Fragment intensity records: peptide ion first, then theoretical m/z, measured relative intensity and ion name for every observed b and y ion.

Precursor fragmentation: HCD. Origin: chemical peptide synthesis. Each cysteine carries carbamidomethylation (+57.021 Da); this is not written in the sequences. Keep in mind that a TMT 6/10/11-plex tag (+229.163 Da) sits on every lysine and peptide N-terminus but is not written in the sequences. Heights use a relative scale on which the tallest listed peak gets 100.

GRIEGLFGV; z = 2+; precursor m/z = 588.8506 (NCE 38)
118.086 24 y1
175.108 76 y2
287.192 2 b1
322.176 35 y3
343.213 97 b4²⁺
371.724 46 b5²⁺
428.266 73 b6²⁺
443.293 10 b2
501.800 100 b7²⁺
530.311 83 b8²⁺
685.419 12 b4
742.441 19 b5
855.525 48 b6
1002.593 15 b7
1059.615 12 b8

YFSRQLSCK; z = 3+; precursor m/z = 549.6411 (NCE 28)
268.657 20 y2²⁺
312.173 19 y3²⁺
376.276 69 y1
392.221 92 b4²⁺
393.234 27 b1
456.250 25 b5²⁺
512.792 18 b6²⁺
536.306 75 y2
540.302 51 b2
554.311 16 y7²⁺
623.338 100 y3
627.334 26 b3
627.845 57 y8²⁺
736.422 39 y4
864.481 22 y5

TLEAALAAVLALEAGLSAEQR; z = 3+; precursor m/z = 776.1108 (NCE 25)
175.119 7 y1
303.178 16 y2
432.220 20 y3
503.257 43 y4
590.289 59 y5
703.373 30 y6
715.419 9 b5
760.395 100 y7
828.503 9 b6
831.432 54 y8
899.540 11 b7
960.474 61 y9
970.577 20 b8
1069.646 21 b9
1073.559 34 y10
1144.596 29 y11
1182.729 7 b10
1253.767 9 b11
1257.680 14 y12

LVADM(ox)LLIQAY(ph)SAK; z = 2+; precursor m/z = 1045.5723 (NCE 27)
343.254 39 b1
376.276 50 y1
442.323 45 b2
447.313 14 y2
513.360 26 b3
534.345 19 y3
628.387 100 b4
775.422 14 b5
777.375 19 y4
848.412 30 y5
888.506 26 b6
976.470 19 y6
1001.590 47 b7
1089.554 43 y7
1114.674 47 b8
1202.638 22 y8
1242.733 17 b9
1313.770 7 b10
1315.722 9 y9
1462.758 32 y10
1556.800 3 b11
1577.785 7 y11
1648.822 13 y12
1714.869 6 b13
1747.890 7 y13

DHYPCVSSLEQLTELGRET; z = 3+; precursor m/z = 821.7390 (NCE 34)
120.066 1 y1
241.632 3 b2²⁺
323.163 12 b3²⁺
345.197 27 b1
371.690 7 b4²⁺
405.209 4 y3
451.705 73 b5²⁺
462.231 22 y4
482.256 61 b2
501.239 30 b6²⁺
544.755 12 b7²⁺
575.315 23 y5
588.271 13 b8²⁺
644.813 3 b9²⁺
645.319 100 b3
704.357 19 y6
709.335 17 b10²⁺
773.364 10 b11²⁺
805.405 46 y7
902.403 7 b5
918.489 29 y8
1001.471 6 b6
1046.548 21 y9
1175.590 26 y10
1288.674 8 y11
1375.706 6 y12
1417.662 3 b10
1462.738 10 y13

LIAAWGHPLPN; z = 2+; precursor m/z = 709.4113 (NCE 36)
133.061 3 y1
230.114 100 y2
343.198 5 y3
343.254 14 b1
440.250 6 y4
456.338 14 b2
489.790 75 b7²⁺
527.375 17 b3
538.316 19 b8²⁺
594.858 13 b9²⁺
598.413 37 b4
784.492 21 b5
841.513 83 b6
978.572 13 b7
1188.709 1 b9